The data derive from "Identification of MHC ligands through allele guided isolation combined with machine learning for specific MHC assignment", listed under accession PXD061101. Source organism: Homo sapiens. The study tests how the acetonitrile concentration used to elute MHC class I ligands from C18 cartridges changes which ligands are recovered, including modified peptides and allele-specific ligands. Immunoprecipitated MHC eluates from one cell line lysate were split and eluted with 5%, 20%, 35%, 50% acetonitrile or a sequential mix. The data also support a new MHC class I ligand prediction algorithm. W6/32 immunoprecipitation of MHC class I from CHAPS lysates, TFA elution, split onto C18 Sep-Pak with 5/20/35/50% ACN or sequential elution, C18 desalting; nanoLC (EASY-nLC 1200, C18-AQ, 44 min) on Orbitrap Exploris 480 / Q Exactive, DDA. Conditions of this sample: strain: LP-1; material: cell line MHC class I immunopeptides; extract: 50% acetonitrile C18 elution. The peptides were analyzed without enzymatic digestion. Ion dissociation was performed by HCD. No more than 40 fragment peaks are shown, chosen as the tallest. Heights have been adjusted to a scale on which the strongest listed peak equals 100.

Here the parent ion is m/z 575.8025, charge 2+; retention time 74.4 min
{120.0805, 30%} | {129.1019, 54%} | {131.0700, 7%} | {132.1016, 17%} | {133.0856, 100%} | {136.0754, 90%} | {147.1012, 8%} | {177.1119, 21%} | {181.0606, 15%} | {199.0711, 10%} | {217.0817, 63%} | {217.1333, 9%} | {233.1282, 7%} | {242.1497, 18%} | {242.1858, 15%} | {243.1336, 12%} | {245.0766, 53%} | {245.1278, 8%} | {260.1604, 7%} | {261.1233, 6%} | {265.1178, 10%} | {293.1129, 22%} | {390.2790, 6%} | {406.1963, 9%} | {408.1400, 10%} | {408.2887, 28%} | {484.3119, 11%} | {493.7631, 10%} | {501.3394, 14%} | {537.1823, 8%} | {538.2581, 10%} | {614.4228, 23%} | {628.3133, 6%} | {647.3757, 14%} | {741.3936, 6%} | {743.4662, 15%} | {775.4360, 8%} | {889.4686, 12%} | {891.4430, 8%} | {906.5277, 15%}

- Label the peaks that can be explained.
  y1+ +L at 132.1016, y2+ +Q at 260.1604, y4+ +KI at 501.3394, y5+ +L at 614.4228, y6+ +E at 743.4662, y7+ +Y at 906.5277, b2+ +DE at 245.0766, b3+ +Y at 408.1400, b4+ +E at 537.1823, b7+ +LKI at 891.4430, y2-H2O+ at 242.1497, y2-NH3+ at 243.1336, y4-NH3+ at 484.3119, a2+ at 217.0817, internal LK at 242.1858, internal EY-CO at 265.1178, internal EY at 293.1129, internal YEL at 406.1963, imm Y at 136.0754

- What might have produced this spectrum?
  DEYELKIQL, very high

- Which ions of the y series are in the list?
  y1, y2, y4, y5, y6 and y7.